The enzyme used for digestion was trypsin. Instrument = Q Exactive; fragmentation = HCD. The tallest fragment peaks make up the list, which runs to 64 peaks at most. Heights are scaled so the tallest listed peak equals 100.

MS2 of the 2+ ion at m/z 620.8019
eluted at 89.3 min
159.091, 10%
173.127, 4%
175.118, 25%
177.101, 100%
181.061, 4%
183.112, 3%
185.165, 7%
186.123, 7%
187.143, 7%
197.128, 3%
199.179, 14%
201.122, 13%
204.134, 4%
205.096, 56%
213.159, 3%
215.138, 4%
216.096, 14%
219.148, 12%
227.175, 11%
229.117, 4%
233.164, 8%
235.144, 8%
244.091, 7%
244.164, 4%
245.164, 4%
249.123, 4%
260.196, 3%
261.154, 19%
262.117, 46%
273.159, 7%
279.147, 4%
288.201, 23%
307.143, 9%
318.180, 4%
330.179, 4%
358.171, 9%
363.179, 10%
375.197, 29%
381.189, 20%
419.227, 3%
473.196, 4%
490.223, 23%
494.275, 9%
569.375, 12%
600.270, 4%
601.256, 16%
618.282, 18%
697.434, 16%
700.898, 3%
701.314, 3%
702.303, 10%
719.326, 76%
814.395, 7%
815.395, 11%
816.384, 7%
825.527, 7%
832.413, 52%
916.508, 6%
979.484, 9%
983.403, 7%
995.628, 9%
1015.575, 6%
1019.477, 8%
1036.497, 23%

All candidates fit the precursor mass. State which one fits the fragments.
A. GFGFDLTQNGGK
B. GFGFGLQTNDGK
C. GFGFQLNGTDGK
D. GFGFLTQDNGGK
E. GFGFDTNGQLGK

GFGFLTQDNGGK, choice D.

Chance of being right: 99%
Peak annotations:
mz,ion
177.10,a2
186.12,y2-H2O
187.14,internal LT-CO
197.13,internal LT-H2O
204.13,y2
205.10,b2
215.14,internal LT
216.10,internal QD-CO
244.09,internal QD
261.15,y3
262.12,b3
318.18,internal GFL
358.17,y4-NH3
375.20,y4
419.23,internal GFLT
473.20,y5-NH3
490.22,y5
600.27,y6-H2O
601.26,y6-NH3
618.28,y6
701.31,y7-H2O
702.30,y7-NH3
719.33,y7
814.40,y8-H2O
832.41,y8
979.48,y9
1019.48,y10-NH3
1036.50,y10